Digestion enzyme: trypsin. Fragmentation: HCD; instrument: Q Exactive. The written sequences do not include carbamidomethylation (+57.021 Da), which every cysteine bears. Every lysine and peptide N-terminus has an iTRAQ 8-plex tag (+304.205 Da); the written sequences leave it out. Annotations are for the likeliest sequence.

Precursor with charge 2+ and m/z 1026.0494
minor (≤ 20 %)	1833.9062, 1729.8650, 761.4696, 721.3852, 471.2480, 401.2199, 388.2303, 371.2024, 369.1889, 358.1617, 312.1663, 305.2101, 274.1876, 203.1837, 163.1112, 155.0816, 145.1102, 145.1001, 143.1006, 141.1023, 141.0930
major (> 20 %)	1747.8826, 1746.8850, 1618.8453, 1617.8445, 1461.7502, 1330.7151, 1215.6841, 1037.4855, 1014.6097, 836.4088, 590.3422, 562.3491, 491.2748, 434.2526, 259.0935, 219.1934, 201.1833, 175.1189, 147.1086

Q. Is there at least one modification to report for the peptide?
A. No, nothing to report.

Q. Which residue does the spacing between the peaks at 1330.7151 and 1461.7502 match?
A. Gap of 131.0351 observed, consistent with residue mass 131.0405 for methionine (M).

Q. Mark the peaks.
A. 175.12 = y1 +R, 274.19 = y2 +V, 388.23 = y3 +N, 761.47 = y6 +FLI, 1014.61 = y9 +PGV, 1215.68 = y11 +SN, 1330.72 = y12 +D, 1461.75 = y13 +M, 1617.84 = y15 +GV, 434.25 = b1 +E, 491.27 = b2 +G, 590.34 = b3 +V, 721.39 = b4 +M, 836.41 = b5 +D, 1037.49 = b7 +SN, 371.20 = y3-NH3, 562.35 = a3, 155.08 = int PG, 401.22 = int PGVF, 305.21 = tag ion, 1618.85 = y15 iso1

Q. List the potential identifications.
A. EGVMDSNPGVFLINVR - confident

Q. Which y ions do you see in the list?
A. y1, y2, y3, y6, y9, y11, y12, y13 and y15.

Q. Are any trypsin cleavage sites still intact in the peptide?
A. There are none.

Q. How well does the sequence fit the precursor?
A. Error +0.9 ppm vs. calculated m/z 1026.0485.

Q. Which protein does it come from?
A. Cytochrome b5 heme-binding domain-containing protein (PCOR1329_LOCUS41652, A0ABN9TSN8, Prorocentrum cordatum), residues 1257 to 1272 (not unique: other genes encoding it, 5).